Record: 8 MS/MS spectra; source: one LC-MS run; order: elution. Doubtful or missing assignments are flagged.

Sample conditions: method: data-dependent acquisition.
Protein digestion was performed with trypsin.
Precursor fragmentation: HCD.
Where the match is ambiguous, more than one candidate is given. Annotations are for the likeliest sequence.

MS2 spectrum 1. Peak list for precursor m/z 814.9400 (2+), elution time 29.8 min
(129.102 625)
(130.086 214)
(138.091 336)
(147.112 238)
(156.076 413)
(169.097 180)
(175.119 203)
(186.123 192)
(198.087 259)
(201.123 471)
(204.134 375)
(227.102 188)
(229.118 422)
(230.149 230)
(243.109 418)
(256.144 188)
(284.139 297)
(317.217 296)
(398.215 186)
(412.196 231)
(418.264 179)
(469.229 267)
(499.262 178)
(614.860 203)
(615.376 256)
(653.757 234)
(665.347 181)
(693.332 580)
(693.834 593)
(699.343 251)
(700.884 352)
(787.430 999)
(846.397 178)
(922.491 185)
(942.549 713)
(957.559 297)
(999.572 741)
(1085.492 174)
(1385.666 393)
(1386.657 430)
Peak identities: nothing assigned
Candidate: no reliable match

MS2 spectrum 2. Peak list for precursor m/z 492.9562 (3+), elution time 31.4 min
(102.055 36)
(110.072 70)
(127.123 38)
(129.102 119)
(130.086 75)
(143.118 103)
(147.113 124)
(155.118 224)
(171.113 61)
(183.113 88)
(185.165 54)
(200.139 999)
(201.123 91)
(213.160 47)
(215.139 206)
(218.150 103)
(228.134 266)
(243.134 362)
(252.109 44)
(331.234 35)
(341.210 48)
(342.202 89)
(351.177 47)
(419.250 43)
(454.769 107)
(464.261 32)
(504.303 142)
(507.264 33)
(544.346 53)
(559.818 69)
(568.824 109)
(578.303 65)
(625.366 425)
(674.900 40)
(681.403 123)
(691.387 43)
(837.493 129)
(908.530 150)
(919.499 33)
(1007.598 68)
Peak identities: nothing assigned
Candidate: no reliable match

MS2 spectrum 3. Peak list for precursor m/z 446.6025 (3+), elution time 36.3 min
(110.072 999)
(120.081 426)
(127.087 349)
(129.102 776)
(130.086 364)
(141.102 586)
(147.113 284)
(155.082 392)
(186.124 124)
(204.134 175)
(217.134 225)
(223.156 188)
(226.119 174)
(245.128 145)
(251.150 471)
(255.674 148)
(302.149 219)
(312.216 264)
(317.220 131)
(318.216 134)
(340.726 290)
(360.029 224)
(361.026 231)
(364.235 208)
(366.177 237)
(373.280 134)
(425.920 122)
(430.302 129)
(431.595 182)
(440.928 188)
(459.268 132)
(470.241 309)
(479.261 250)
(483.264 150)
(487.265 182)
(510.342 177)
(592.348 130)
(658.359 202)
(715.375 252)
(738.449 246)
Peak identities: nothing assigned
Candidate: unassigned

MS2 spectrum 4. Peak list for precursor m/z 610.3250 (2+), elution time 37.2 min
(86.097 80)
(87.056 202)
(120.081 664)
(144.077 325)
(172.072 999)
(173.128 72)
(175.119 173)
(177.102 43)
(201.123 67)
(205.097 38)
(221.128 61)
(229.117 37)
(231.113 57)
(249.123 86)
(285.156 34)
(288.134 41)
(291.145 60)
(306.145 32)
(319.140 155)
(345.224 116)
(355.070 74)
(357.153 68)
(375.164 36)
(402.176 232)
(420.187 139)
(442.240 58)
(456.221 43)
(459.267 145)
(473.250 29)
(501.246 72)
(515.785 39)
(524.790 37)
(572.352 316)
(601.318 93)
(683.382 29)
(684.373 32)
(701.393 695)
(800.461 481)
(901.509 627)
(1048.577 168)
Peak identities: y(1) +R 175.119 | y(3) +GI 345.224 | y(4) +N 459.267 | y(5) +L 572.352 | y(6) +E 701.393 | y(7) +V 800.461 | y(8) +T 901.509 | y(9) +F 1048.577 | y(9)++ 524.790 | b(2) +[Carbamidomethyl]-GG 172.072 | b(3) +F 319.140 | b(4) +T 420.187 | y(4)-NH3 442.240 | y(6)-H2O 683.382 | y(6)-NH3 684.373 | y(9)-H2O++ 515.785 | b(4)-H2O 402.176 | b(5)-H2O 501.246 | a(1) 87.056 | a(2) 144.077 | a(3) 291.145 | precursor-H2O++ 601.318 | int. TV-CO 173.128 | int. GF-CO 177.102 | int. TV 201.123 | int. GF 205.097 | int. FT-CO 221.128 | int. VE 229.117 | int. FT-H2O 231.113 | int. FT 249.123 | int. LNG 285.156 | int. GFT-H2O 288.134 | int. GFT 306.145 | imm. L/I 86.097 | imm. F 120.081
Candidate: [Carbamidomethyl]-GGFTVELNGIR
Estimated confidence: 75%
Other candidates: other, probability 25%

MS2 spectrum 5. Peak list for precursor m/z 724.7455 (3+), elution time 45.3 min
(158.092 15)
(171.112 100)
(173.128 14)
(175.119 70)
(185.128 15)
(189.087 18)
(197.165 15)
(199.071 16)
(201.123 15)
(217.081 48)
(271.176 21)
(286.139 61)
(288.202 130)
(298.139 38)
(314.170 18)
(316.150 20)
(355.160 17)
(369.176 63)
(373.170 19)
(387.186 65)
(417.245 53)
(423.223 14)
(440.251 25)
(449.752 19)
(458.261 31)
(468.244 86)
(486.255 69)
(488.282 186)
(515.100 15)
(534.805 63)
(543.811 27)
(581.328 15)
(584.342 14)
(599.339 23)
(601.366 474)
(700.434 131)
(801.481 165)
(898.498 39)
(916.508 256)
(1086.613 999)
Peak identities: nothing assigned
Candidate: unknown

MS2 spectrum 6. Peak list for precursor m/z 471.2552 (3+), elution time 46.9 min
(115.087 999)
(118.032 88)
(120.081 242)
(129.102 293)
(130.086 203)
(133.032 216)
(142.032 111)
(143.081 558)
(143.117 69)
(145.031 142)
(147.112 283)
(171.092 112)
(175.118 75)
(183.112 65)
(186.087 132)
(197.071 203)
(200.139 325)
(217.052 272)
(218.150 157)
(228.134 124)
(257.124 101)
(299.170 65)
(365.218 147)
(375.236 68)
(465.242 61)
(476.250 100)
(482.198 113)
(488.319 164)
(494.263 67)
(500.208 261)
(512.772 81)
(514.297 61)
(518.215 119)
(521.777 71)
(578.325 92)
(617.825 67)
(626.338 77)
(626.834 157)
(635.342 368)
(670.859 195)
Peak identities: y(1) +K 147.112 | y(2) +A 218.150 | y(3) +F 365.218 | y(3)++ 183.112 | y(4) +E[Cation:Al] 518.215 | y(9)++ 521.777 | y(10)++ +I 578.325 | y(11)++ +N 635.342 | y(12)++ +A 670.859 | b(2) +AA 143.081 | b(3) +N 257.124 | y(1)-H2O 129.102 | y(1)-NH3 130.086 | y(2)-H2O 200.139 | y(4)-H2O 500.208 | y(9)-H2O++ 512.772 | y(11)-H2O++ 626.338 | y(11)-NH3++ 626.834 | a(2) 115.087 | int. AN 186.087 | int. NI 228.134 | int. ANI 299.170 | imm. F 120.081
Candidate: AANIIGIQIEFAK, carrying an aluminium ion in place of three protons (+23.958 Da) at an undetermined site
Estimated confidence: 90%
Other candidates: none close

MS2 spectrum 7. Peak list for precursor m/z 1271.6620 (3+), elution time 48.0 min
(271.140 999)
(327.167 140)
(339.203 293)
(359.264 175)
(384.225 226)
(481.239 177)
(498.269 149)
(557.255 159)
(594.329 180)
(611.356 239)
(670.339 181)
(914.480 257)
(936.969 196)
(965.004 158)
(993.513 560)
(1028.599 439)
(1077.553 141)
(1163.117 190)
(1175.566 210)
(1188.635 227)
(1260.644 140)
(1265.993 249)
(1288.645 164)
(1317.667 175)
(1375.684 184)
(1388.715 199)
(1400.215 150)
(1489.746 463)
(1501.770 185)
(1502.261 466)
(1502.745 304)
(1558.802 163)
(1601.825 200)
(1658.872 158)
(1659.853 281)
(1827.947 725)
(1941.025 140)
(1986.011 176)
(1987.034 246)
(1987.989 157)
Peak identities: y(3) +VLK 359.264 | y(9) 1028.599 | y(10) +C[Carbamidomethyl] 1188.635 | y(11) +E 1317.667 | y(12) +A 1388.715 | y(13) +T 1489.746 | y(15) +GI 1659.853 | y(17) +PA 1827.947 | y(17)++ 914.480 | y(18) +L 1941.025 | y(27)++ 1501.770 | y(29)++ +SL 1601.825 | b(3) +GNV 271.140 | b(4) +I 384.225 | b(5) +N 498.269 | b(6) +L 611.356 | b(17)++ 936.969 | b(18) +L 1986.011 | b(18)++ 993.513 | b(20)++ +PA 1077.553 | b(5)-NH3 481.239 | b(6)-NH3 594.329 | b(13)-H2O 1375.684 | precursor-NH3+++ 1265.993 | int. PTQ 327.167 | int. QLP 339.203 | int. PTQTE 557.255 | int. PTQTEI 670.339 | y(27)++ isotope 1502.261
Candidate: GNVINLSLGFSH[Carbamidomethyl]PVDHQLPAGITAEC[Carbamidomethyl]PTQTEIVLK
Estimated confidence: 15%
Other candidates: GNVINLSLGFSHPVDH[Carbamidomethyl]QLPAGITAEC[Carbamidomethyl]PTQTEIVLK, probability 15%; GNVINLSLGFSHPVD[Carbamidomethyl]HQLPAGITAEC[Carbamidomethyl]PTQTEIVLK, probability 5%; other, probability 65%

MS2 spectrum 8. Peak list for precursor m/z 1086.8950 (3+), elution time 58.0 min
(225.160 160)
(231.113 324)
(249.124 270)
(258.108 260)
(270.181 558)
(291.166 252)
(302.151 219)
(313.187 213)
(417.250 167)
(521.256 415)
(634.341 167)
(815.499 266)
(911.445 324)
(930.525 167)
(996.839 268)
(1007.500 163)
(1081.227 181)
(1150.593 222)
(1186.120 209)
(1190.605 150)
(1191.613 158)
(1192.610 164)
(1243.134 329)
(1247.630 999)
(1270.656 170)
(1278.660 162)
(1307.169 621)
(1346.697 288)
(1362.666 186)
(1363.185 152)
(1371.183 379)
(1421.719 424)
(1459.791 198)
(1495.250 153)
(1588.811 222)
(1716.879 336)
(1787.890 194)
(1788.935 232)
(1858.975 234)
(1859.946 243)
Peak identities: y(7) 815.499 | y(8) +D 930.525 | y(10) +ME 1190.605 | y(11) +G 1247.630 | y(12) +V 1346.697 | y(13) +L 1459.791 | y(14) +E 1588.811 | y(16) +GA 1716.879 | y(18) +AA 1858.975 | y(22)++ 1150.593 | y(23)++ +A 1186.120 | y(24)++ +N 1243.134 | y(25)++ +A 1278.660 | y(26)++ +G 1307.169 | y(27)++ +Q 1371.183 | y(28)++ +T 1421.719 | y(29)++ +F 1495.250 | b(3) +VAV 270.181 | b(4) +F 417.250 | y(27)-NH3++ 1362.666 | precursor-NH3+++ 1081.227 | int. FT-H2O 231.113 | int. FT 249.124 | int. GAE 258.108 | int. AAK[Acetyl] 313.187 | y(10) isotope 1191.613 | y(10) 2nd isotope 1192.610
Candidate: VAVFTQGANAEAAK[Acetyl]AAGAELVGMEDLADQIKK
Estimated confidence: 85%
Other candidates: other, probability 15%
PTMs: acetylation on K14
Bond coverage: 17 of 31